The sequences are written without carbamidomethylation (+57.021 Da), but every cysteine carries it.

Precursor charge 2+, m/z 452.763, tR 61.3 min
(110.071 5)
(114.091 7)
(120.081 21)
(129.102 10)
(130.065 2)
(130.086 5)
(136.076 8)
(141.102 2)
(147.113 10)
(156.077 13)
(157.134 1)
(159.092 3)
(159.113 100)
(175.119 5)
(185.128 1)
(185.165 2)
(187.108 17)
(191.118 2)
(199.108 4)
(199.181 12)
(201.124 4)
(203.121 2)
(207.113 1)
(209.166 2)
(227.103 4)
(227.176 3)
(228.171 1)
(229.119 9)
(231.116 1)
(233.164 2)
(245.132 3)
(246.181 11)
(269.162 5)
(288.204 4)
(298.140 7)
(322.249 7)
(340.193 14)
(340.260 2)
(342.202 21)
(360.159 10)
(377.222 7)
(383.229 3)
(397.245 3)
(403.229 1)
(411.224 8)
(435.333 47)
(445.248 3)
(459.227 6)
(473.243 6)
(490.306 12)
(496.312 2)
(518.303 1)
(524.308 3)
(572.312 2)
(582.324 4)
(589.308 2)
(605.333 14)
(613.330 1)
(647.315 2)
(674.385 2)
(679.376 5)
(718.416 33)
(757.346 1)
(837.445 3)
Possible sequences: {"SVIDLMVK": 0.99}
Modifications: none | Formula: C40H73N9O12S | Explained intensity: 55% | Cleavages seen: 6 of 7 | Order not shown by the fragments: S1-V2
Matched peaks:
a2: 159.113
y6: 718.416
int IDL: 342.202
b2: 187.108
y5: 605.333
y4: 490.306
y2: 246.181
y1-H2O: 129.102
int DLM: 360.159
y1: 147.113
int ID: 229.119
y3: 377.222
int IDLM: 473.243
int DLMV: 459.227
y1-NH3: 130.086
int ID-CO: 201.124
int LM: 245.132
int MV-CO: 203.121
int MV: 231.116
y2-H2O: 228.171

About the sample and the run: Proteins were subjected to digestion with trypsin. Precursors were fragmented using HCD; instrument: Orbitrap Exploris 480.